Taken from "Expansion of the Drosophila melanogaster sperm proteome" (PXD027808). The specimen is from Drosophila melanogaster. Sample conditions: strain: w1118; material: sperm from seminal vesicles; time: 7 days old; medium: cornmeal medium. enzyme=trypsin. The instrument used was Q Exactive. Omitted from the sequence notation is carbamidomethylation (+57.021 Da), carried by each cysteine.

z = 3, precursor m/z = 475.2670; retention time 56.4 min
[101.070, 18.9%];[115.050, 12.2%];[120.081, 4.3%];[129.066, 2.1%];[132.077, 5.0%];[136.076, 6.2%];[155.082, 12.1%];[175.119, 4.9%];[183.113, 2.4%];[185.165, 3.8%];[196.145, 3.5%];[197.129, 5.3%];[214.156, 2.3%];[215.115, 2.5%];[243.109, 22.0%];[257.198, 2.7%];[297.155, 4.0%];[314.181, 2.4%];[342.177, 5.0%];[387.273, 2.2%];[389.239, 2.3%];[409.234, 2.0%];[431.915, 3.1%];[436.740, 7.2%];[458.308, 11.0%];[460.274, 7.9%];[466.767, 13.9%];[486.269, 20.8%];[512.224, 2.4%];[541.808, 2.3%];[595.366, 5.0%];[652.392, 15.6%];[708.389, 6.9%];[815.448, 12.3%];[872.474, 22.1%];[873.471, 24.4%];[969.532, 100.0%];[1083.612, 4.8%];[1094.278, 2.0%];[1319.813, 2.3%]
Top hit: GGQVIPGYGHAVLR (confidence 99%)
Monoisotopic mass: 1422.7732 Da
Precursor error: +4.2 ppm
Backbone bonds with an ion: 11 of 13
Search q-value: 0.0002
From protein: Citrate synthase (Cs2, Q95TZ4)
Location: 339-352
Species: Drosophila melanogaster
Observed mass: 1422.779 Da
Explained peaks:
[101.070, 18.9%] Imm-Q;[115.050, 12.2%] b2;[120.081, 4.3%] unassigned;[129.066, 2.1%] unassigned;[132.077, 5.0%] unassigned;[136.076, 6.2%] Imm-Y;[155.082, 12.1%] int. PG;[175.119, 4.9%] y1;[183.113, 2.4%] unassigned;[185.165, 3.8%] unassigned;[196.145, 3.5%] unassigned;[197.129, 5.3%] unassigned;[214.156, 2.3%] unassigned;[215.115, 2.5%] a3;[243.109, 22.0%] b3;[257.198, 2.7%] unassigned;[297.155, 4.0%] unassigned;[314.181, 2.4%] a4;[342.177, 5.0%] b4;[387.273, 2.2%] y3;[389.239, 2.3%] unassigned;[409.234, 2.0%] unassigned;[431.915, 3.1%] unassigned;[436.740, 7.2%] y8++;[458.308, 11.0%] y4;[460.274, 7.9%] unassigned;[466.767, 13.9%] unassigned;[486.269, 20.8%] unassigned;[512.224, 2.4%] int. PGYGH;[541.808, 2.3%] y10++;[595.366, 5.0%] y5;[652.392, 15.6%] y6;[708.389, 6.9%] unassigned;[815.448, 12.3%] y7;[872.474, 22.1%] y8;[873.471, 24.4%] y8 isotope;[969.532, 100.0%] y9;[1083.612, 4.8%] unassigned;[1094.278, 2.0%] unassigned;[1319.813, 2.3%] unassigned